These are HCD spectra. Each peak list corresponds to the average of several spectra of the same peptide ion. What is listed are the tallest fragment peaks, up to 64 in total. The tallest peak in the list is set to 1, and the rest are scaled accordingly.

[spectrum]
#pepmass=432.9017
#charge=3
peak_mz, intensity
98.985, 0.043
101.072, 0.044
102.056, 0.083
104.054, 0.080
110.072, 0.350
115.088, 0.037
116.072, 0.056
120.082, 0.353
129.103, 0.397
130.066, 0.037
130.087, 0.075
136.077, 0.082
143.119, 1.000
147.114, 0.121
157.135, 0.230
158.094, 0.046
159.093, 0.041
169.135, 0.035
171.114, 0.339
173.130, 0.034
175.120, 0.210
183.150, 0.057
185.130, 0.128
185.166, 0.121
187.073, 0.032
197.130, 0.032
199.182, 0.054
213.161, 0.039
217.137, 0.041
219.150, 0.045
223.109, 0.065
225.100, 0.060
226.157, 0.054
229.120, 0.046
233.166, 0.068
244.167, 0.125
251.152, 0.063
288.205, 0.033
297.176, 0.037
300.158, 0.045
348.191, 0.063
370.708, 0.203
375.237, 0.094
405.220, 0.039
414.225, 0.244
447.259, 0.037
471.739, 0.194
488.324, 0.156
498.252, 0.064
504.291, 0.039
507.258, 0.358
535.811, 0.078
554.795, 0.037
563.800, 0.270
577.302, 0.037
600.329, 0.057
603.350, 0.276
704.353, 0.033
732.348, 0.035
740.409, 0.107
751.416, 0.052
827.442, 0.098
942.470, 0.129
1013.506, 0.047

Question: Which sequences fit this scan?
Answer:
* AVLADSHDISLR, 99%

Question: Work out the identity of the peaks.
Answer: imm(H) (110.072), a2 (143.119), LA-CO internal (157.135), y1-NH3 (158.094), b2 (171.114), y1 (175.120), LA internal (185.130), VL-CO internal (185.166), AD internal (187.073), VL internal (213.161), SH internal (225.100), DI internal (229.120), y2 (288.205), LAD internal (300.158), y6(2+) (370.708), y3 (375.237), y7-H2O(2+) (405.220), y7(2+) (414.225), y8(2+) (471.739), y4 (488.324), y9-H2O(2+) (498.252), y9(2+) (507.258), y10-H2O(2+) (554.795), y10(2+) (563.800), y5 (603.350), y6 (740.409), y7 (827.442), y8 (942.470), y9 (1013.506)

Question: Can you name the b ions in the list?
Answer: b2.

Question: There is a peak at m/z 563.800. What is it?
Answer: m/z 563.800 = y10(2+); the last 10 residues (LADSHDISLR), charge 2+.

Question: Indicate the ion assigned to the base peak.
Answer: m/z 143.119: a2, the first 2 residues (AV), charge 1+, minus CO.

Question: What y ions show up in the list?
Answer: y1, y2, y3, y4, y5, y6, y7, y8, y9 and y10.